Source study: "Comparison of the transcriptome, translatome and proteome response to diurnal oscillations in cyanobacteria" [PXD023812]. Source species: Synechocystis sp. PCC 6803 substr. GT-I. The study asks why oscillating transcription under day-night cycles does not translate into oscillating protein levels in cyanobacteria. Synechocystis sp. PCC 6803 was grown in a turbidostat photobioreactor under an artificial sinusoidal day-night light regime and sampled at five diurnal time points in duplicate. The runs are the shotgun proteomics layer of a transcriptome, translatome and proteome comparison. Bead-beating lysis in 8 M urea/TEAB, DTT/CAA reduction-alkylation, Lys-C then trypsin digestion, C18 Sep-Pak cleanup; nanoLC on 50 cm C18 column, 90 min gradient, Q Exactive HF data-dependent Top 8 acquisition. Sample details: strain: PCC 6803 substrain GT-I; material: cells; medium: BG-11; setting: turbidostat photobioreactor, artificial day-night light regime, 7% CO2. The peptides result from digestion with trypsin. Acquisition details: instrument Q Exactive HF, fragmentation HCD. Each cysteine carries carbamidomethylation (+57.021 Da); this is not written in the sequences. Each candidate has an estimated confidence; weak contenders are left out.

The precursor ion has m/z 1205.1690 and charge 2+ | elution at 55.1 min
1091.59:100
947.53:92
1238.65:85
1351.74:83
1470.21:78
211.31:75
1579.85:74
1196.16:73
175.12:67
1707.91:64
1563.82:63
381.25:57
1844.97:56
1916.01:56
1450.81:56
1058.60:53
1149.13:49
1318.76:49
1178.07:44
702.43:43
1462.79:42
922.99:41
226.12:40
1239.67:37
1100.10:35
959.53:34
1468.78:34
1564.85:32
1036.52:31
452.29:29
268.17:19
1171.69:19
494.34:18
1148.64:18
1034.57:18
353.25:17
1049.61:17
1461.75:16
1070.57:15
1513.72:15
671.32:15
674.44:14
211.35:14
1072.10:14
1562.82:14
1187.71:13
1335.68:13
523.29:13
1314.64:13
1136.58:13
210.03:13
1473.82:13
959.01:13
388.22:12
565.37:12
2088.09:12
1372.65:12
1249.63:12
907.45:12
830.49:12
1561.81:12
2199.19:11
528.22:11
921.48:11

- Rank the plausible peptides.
  LPGLIAHQEVLFGSPGQLYTIR
Assignment confidence: high

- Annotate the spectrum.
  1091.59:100 y10+
947.53:92 y8+
1238.65:85 y11+
1351.74:83 y12+
1470.21:78 ?
211.31:75 ?
1579.85:74 y14+
1196.16:73 precursor-H2O++
175.12:67 y1+
1707.91:64 y15+
1563.82:63 ?
381.25:57 b4+
1844.97:56 y16+
1916.01:56 y17+
1450.81:56 y13+
1058.60:53 b10+
1149.13:49 ?
1318.76:49 b12+
1178.07:44 ?
702.43:43 b7+
1462.79:42 b14+
922.99:41 y16++
226.12:40 ?
1239.67:37 ?
1100.10:35 y20++
959.53:34 b9+
1468.78:34 ?
1564.85:32 ?
1036.52:31 ?
452.29:29 internal PGLIA
268.17:19 b3+
1171.69:19 b11+
494.34:18 b5+
1148.64:18 y21++
1034.57:18 y9+
353.25:17 a4+
1049.61:17 ?
1461.75:16 ?
1070.57:15 ?
1513.72:15 ?
671.32:15 ?
674.44:14 a7+
211.35:14 ?
1072.10:14 ?
1562.82:14 y14-NH3+
1187.71:13 ?
1335.68:13 ?
523.29:13 ?
1314.64:13 ?
1136.58:13 ?
210.03:13 ?
1473.82:13 ?
959.01:13 ?
388.22:12 ?
565.37:12 b6+
2088.09:12 ?
1372.65:12 ?
1249.63:12 ?
907.45:12 ?
830.49:12 b8+
1561.81:12 ?
2199.19:11 y20+
528.22:11 ?
921.48:11 ?